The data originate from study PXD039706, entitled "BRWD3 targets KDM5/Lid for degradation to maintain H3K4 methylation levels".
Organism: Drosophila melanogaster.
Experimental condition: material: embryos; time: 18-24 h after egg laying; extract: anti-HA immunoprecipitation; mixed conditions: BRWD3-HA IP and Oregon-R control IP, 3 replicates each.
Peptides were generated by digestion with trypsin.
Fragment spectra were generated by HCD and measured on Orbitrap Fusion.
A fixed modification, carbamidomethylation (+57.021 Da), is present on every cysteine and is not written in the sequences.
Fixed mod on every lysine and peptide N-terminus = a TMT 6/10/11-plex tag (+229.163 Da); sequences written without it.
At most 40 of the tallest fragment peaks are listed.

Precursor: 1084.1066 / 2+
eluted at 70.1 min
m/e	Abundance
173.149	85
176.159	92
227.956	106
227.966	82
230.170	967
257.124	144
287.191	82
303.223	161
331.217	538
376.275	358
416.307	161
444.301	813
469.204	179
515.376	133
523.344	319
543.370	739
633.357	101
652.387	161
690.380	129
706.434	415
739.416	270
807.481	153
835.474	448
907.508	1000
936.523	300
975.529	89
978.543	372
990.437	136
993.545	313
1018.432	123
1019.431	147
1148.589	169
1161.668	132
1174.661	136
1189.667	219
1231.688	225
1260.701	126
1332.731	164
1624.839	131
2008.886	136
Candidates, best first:
#1 TIVYETGPVAPASEFK (prob. 99%)
Modified residues: only the fixed ones | Chemical formula: C95[13C]8H161N19[15N]2O29 | Intensity explained: 84% | Cleavages seen: 13 of 15
Labelled peaks: y6 907.508 | tag ion 230.170 | b2 444.301 | b3 543.370 | b1 331.217 | b5 835.474 | b4 706.434 | y7 978.543 | y1 376.275 | y2 523.344 | b7 993.545 | b6 936.523 | y4 739.416 | y10 1231.688 | b9 1189.667 | y11 1332.731 | y3 652.387 | a2 416.307 | a1 303.223 | a5 807.481 | y9 1174.661 | a3 515.376 | a9 1161.668 | y13 1624.839 | b10 1260.701 | b7-H2O 975.529